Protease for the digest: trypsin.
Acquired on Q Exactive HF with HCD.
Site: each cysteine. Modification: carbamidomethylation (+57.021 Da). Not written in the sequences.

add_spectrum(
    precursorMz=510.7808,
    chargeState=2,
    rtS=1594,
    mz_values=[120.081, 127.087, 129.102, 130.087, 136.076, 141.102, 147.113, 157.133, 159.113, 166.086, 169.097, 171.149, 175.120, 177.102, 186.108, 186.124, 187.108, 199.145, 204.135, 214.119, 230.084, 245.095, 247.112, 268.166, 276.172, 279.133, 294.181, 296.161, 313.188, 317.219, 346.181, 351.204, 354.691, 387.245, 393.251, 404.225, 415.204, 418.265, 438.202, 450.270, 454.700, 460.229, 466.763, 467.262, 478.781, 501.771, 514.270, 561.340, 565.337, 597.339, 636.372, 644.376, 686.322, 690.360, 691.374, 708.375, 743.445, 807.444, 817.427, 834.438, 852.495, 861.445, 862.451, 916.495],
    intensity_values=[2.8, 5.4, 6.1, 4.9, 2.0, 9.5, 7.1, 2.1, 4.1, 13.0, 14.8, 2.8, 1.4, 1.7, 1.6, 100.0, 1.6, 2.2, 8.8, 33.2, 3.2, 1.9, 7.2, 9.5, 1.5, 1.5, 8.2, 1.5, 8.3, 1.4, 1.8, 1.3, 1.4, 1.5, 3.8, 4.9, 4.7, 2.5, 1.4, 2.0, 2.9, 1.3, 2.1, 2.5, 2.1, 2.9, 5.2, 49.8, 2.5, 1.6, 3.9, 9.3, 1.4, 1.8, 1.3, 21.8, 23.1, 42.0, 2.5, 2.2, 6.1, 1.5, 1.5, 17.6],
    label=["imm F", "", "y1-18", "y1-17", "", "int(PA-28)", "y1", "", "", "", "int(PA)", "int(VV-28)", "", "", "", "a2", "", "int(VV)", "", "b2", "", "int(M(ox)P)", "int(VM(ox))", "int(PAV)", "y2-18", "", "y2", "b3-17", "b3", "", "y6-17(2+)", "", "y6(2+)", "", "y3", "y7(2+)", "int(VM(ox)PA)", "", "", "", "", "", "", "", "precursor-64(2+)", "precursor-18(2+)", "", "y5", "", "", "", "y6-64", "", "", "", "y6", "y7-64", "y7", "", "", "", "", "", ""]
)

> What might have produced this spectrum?
NVVM(ox)PAVFK
Posterior probability: 99%

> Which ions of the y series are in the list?
y1, y2, y3, y5, y6 and y7.

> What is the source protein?
Ribosomal protein L4 (RPL4, A0A8D3AUQ7), residues 30 to 38.

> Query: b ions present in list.
b2 and b3.

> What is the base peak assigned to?
The identity of the m/z 186.124 peak is a2: the first 2 residues (NV), charge 1+, minus CO.